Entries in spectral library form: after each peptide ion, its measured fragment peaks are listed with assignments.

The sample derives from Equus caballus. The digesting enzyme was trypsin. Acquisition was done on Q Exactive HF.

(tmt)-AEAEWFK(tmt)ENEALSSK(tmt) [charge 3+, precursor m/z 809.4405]
- 110.072 [85]
- 120.081 [15] immonium F
- 136.076 [7]
- 143.118 [6]
- 157.097 [7]
- 158.136 [5]
- 159.133 [5]
- 167.093 [7]
- 173.150 [6]
- 175.119 [13]
- 175.156 [6]
- 176.160 [9]
- 188.160 [8]
- 199.108 [11]
- 214.118 [5]
- 227.103 [23]
- 228.134 [6]
- 230.170 [100] tag ion
- 248.181 [49]
- 259.092 [5]
- 273.212 [7] a1
- 301.207 [9] b1
- 304.165 [6]
- 343.209 [6]
- 365.238 [12]
- 374.155 [17]
- 376.275 [34] y1
- 399.264 [7]
- 430.250 [10] b2
- 444.224 [6]
- 460.286 [5]
- 463.308 [6] y2
- 473.328 [6]
- 501.287 [7] b3
- 509.821 [9]
- 528.292 [7]
- 550.340 [12] y3
- 552.844 [5]
- 556.288 [5]
- 566.339 [6]
- 566.842 [57]
- 571.296 [6]
- 579.354 [7]
- 609.386 [7]
- 623.384 [12]
- 630.329 [11] b4
- 663.425 [7] y4
- 692.439 [6]
- 696.389 [9]
- 734.459 [8] y5
- 784.450 [6]
- 787.934 [9]
- 793.489 [8]
- 803.772 [10] parent-NH3^3
- 846.936 [9] b10^2
- 882.456 [6] b11^2
- 899.000 [5] y11^2
- 977.549 [5] y7
- 1019.582 [65]
- 1106.584 [5] y8
- 1132.677 [15]
- 1134.599 [12]
- 1135.099 [27]
- 1245.760 [6]
Match confidence: very high

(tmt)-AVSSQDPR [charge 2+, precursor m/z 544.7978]
- 110.072 [12]
- 112.087 [2] immonium R-NH3
- 115.087 [1]
- 116.071 [3]
- 140.082 [2]
- 158.092 [4] y1-NH3
- 173.150 [6]
- 175.119 [25] y1
- 175.156 [3]
- 176.160 [11]
- 186.153 [1]
- 188.160 [2]
- 212.139 [1]
- 212.832 [5]
- 230.170 [20] tag ion
- 247.177 [5]
- 248.181 [100]
- 254.161 [2] y2-H2O
- 255.145 [8] y2-NH3
- 272.171 [78] y2
- 273.212 [3] a1
- 286.151 [1]
- 301.207 [8] b1
- 303.223 [9]
- 330.234 [2]
- 352.150 [2]
- 357.225 [2]
- 358.229 [11]
- 363.198 [1]
- 367.229 [1]
- 372.280 [1] a2
- 376.276 [2]
- 384.280 [1]
- 400.276 [5] b2
- 402.291 [5]
- 412.276 [2]
- 429.302 [4]
- 430.286 [8]
- 447.312 [2]
- 455.317 [5]
- 473.255 [2]
- 473.328 [8]
- 477.324 [2]
- 480.260 [2]
- 482.256 [2]
- 487.308 [3] b3
- 526.299 [1]
- 527.303 [26]
- 556.329 [2] b4-H2O
- 574.338 [2] b4
- 584.324 [4]
- 605.809 [2]
- 655.362 [2]
- 674.403 [1] a5
- 702.397 [2] b5
- 712.336 [2]
- 712.382 [2]
- 745.439 [2]
- 773.445 [1]
- 816.424 [1]
- 817.370 [1]
- 817.425 [20] b6
- 931.467 [2]
- 959.512 [2]
Match confidence: very high

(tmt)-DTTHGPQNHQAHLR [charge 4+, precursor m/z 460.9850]
- 110.072 [100] immonium H
- 115.087 [5]
- 116.071 [5]
- 143.082 [2]
- 146.081 [6]
- 154.086 [13]
- 155.082 [3] internal-GP
- 158.092 [2] y1-NH3
- 166.061 [2]
- 172.097 [11]
- 173.129 [3]
- 175.119 [23] y1
- 195.088 [4] internal-HG
- 197.128 [7]
- 209.103 [6] internal-AH
- 213.434 [7]
- 226.119 [2] internal-PQ
- 230.170 [6] tag ion
- 239.114 [3] internal-TH
- 248.181 [11]
- 262.130 [4]
- 268.181 [4]
- 271.177 [2] y2-NH3
- 280.140 [5]
- 288.191 [2]
- 288.203 [4] y2
- 328.681 [5]
- 340.161 [3] internal-TTH
- 342.679 [2] b4^2
- 345.197 [5] b1
- 354.140 [2]
- 367.230 [2]
- 371.190 [3] b5^2
- 380.696 [9]
- 389.701 [9]
- 408.235 [3] y3-NH3
- 412.209 [2]
- 416.215 [3]
- 418.249 [3] a2
- 425.220 [2]
- 425.261 [19] y3
- 428.232 [2] b2-H2O
- 430.735 [2]
- 446.244 [7] b2
- 451.731 [2]
- 483.746 [2] b7^2
- 496.299 [12] y4
- 503.267 [5]
- 519.297 [4] a3
- 529.282 [5] b3-H2O
- 540.288 [6]
- 540.767 [3] b8^2
- 547.293 [15] b3
- 579.300 [2] y10^2
- 607.331 [2] y5-NH3
- 623.326 [3]
- 624.357 [7] y5
- 641.336 [20]
- 651.320 [3]
- 684.351 [3] b4
- 741.372 [2] b5
- 761.417 [2] y6
- 778.395 [4]
- 875.459 [2] y7
Match confidence: very high

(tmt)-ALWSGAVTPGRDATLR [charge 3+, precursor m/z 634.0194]
- 110.072 [10]
- 112.087 [11] immonium R-NH3
- 115.087 [7]
- 116.071 [9]
- 120.081 [35]
- 136.076 [8]
- 155.082 [7] internal-PG
- 158.092 [10] y1-NH3
- 159.092 [19] immonium W
- 175.119 [85] y1
- 176.160 [8]
- 188.159 [9]
- 201.123 [8] internal-VT
- 230.170 [100] tag ion
- 233.165 [23]
- 248.181 [12]
- 256.165 [8]
- 261.160 [7]
- 273.212 [17] a1
- 301.207 [30] b1
- 315.259 [28]
- 343.254 [28]
- 363.710 [7]
- 386.296 [6] a2
- 414.291 [31] b2
- 434.259 [8]
- 434.735 [13] y8-NH3^2
- 443.248 [6] y8^2
- 447.774 [32]
- 460.287 [33] y4
- 493.773 [6] y9^2
- 505.333 [10]
- 533.328 [34]
- 575.315 [9] y5
- 590.349 [9]
- 590.386 [7]
- 600.365 [11] b3
- 606.381 [15]
- 619.349 [16]
- 628.691 [6]
- 650.851 [8] y13^2
- 687.402 [7] b4
- 720.892 [6] b12^2
- 729.389 [8]
- 735.424 [7]
- 743.891 [11] y14^2
- 744.429 [29] b5
- 771.410 [9] y7-NH3
- 787.467 [10] a6
- 800.433 [10] y15^2
- 800.937 [14] y15^2 isotope
- 815.461 [38] b6
- 825.457 [7]
- 849.477 [7]
- 868.464 [37] y8-NH3
- 871.471 [23]
- 871.970 [36]
- 914.531 [14] b7
- 925.510 [47]
- 969.510 [10] y9-NH3
- 1008.556 [10]
- 1015.576 [7] b8
- 1110.629 [7]
- 1283.665 [10] y13-NH3
Match confidence: very high

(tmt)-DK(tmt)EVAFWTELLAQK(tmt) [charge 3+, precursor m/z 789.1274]
- 110.072 [11]
- 120.081 [24] immonium F
- 136.076 [13]
- 159.092 [36] immonium W
- 175.119 [21]
- 176.160 [8]
- 188.160 [7]
- 215.139 [6]
- 230.170 [100] tag ion
- 231.097 [12] internal-TE
- 248.180 [11]
- 273.212 [7]
- 301.207 [9]
- 344.181 [5] internal-TEL
- 345.197 [10] b1
- 376.275 [74] y1
- 402.255 [11]
- 416.252 [24] b3^2
- 451.789 [11]
- 465.786 [30] b4^2
- 475.344 [10]
- 487.307 [23] y2-NH3
- 490.318 [6]
- 501.305 [54] b5^2
- 504.334 [52] y2
- 515.339 [5]
- 560.842 [28]
- 573.306 [5]
- 574.839 [74] b6^2
- 575.371 [95] y3
- 627.329 [6]
- 645.884 [6]
- 648.387 [6]
- 653.881 [23]
- 667.879 [29] b7^2
- 688.455 [66] y4
- 694.366 [5]
- 696.387 [8]
- 704.405 [5]
- 709.397 [24] b8-H2O^2
- 718.403 [32] b8^2
- 720.376 [6]
- 738.064 [6]
- 742.471 [10]
- 761.409 [5]
- 768.927 [11]
- 773.918 [23] b9-H2O^2
- 776.472 [5]
- 782.923 [72] b9^2
- 801.539 [27] y5
- 831.497 [7] b3
- 839.465 [23] b10^2
- 843.471 [7]
- 902.571 [6]
- 930.576 [26]
- 942.465 [5]
- 1001.604 [20] b5
- 1013.547 [5]
- 1031.629 [23] y7
- 1104.625 [7]
- 1120.677 [8] a6
- 1148.672 [24] b6
- 1217.712 [9] y8
- 1564.839 [6] b9
Match confidence: very high

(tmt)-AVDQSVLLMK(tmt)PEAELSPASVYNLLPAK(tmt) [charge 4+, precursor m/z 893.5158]
- 110.072 [3]
- 120.081 [7]
- 136.076 [15] immonium Y
- 141.102 [3] internal-PA-CO
- 169.097 [6] internal-PA
- 227.103 [3] internal-PE
- 228.134 [4] internal-NL
- 230.170 [23] tag ion
- 238.118 [13] internal-SPA-H2O
- 248.181 [5]
- 256.129 [8] internal-SPA
- 272.686 [8] y3^2
- 278.113 [8] internal-YN
- 325.151 [3]
- 337.186 [4]
- 355.198 [3] internal-PASV
- 376.275 [30] y1
- 391.197 [5] internal-YNL
- 406.228 [3]
- 415.234 [3]
- 427.182 [4] internal-PEAE
- 447.313 [10] y2
- 471.776 [3]
- 490.319 [4]
- 505.318 [4]
- 515.302 [9] b3
- 522.327 [3]
- 543.361 [3]
- 544.365 [100] y3
- 586.412 [6]
- 595.863 [4]
- 627.299 [3] internal-PEAELS
- 632.303 [3] internal-PASVYN
- 643.361 [3] b4
- 652.405 [5]
- 657.449 [20] y4
- 705.433 [3]
- 712.384 [3] b5-H2O
- 730.392 [4] b5
- 758.468 [4]
- 770.535 [3] y5
- 772.467 [30] b10^2
- 792.498 [4]
- 829.461 [7] b6
- 846.805 [4]
- 884.577 [3] y6
- 886.017 [3]
- 921.036 [3] b13^2
- 938.840 [4]
- 942.544 [7] b7
- 966.533 [3]
- 970.577 [6]
- 985.555 [13] b14^2
- 1019.870 [5]
- 1042.097 [13] b15^2
- 1047.638 [3] y7
- 1055.628 [4] b8
- 1071.616 [4]
- 1076.609 [7] b16-H2O^2
- 1085.614 [26] b16^2
- 1169.656 [4] b18^2
- 1204.170 [7] b19-H2O^2
- 1213.175 [4] b19^2
- 1262.712 [3] b20^2
Match confidence: very high